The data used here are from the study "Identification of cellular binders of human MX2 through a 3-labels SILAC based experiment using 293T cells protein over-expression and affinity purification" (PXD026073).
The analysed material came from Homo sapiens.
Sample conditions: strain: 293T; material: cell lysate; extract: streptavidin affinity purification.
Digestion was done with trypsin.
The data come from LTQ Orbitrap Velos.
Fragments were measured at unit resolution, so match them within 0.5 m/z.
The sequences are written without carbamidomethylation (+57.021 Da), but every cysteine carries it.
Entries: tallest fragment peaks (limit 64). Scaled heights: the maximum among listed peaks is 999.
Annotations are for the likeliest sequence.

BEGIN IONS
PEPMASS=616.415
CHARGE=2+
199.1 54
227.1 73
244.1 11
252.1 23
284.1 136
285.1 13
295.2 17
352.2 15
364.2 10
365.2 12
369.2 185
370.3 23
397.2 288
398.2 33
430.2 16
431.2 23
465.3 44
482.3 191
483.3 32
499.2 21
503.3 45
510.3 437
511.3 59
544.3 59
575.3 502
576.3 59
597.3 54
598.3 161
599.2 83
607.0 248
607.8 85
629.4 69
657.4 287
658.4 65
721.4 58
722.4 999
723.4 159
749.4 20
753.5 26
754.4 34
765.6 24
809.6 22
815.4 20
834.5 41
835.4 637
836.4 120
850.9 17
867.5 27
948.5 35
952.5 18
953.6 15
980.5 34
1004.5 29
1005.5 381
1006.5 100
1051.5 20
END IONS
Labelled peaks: 252.1: y2, 365.2: y3, 575.3: y5, 722.4: y6, 835.4: y7, 948.5: y8, 1005.5: y9, 503.3: y9(2+), 227.1: b2, 284.1: b3, 397.2: b4, 510.3: b5, 657.4: b6, 754.4: b7, 867.5: b8, 980.5: b9, 199.1: a2, 369.2: a4, 482.3: a5, 629.4: a6, 398.2: b4 13C, 511.3: b5 13C, 576.3: y5 13C, 658.4: b6 13C, 723.4: y6 13C, 836.4: y7 13C, 1006.5: y9 13C
Rank 1: LLGLLFPLLAR[Label:13C(6)] (almost certain, 99%)
Monoisotopic mass: 1230.8159 Da
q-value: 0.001
Protein match: Importin-4 (IPO4, Q8TEX9)
Location: 941-951
Species: Homo sapiens
Neutral mass: 1230.815 Da
Order not shown by the fragments: A10-R11